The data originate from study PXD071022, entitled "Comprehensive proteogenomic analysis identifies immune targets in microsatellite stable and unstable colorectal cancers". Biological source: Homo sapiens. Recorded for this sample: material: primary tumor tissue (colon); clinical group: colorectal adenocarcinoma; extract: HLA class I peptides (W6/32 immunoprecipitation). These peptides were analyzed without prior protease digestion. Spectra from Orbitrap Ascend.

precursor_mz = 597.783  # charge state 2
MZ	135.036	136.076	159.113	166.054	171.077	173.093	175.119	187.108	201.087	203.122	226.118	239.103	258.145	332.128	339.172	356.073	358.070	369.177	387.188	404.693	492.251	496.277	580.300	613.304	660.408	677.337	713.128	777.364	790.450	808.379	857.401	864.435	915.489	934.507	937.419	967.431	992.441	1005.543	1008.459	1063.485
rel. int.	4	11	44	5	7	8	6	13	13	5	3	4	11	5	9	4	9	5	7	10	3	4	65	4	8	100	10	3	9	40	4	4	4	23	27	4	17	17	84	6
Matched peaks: 175.119: y1 +R, 677.337: y5, 339.172: y5^2, 808.379: y6 +M, 404.693: y6^2, 937.419: y7 +E, 1008.459: y8 +A, 187.108: b2 +SV, 258.145: b3 +A, 387.188: b4 +E, 369.177: b4-H2O, 159.113: a2, 173.093: int AE-CO, 201.087: int AE, 226.118: int PQ, 332.128: int AEM, 136.076: immonium Y
Proposed peptide: SVAEMPQNYR
How sure: 99%
PTMs: none
Elemental formula: C50H79N15O17S
Matched intensity: 64%
Bonds covered: 5 of 9
Protein: E3 ubiquitin/ISG15 ligase TRIM25 (TRIM25, Q14258)
Taxon: Homo sapiens
Measured neutral mass: 1193.551 Da
Residues the ladder does not order: S1-V2, P6-Y9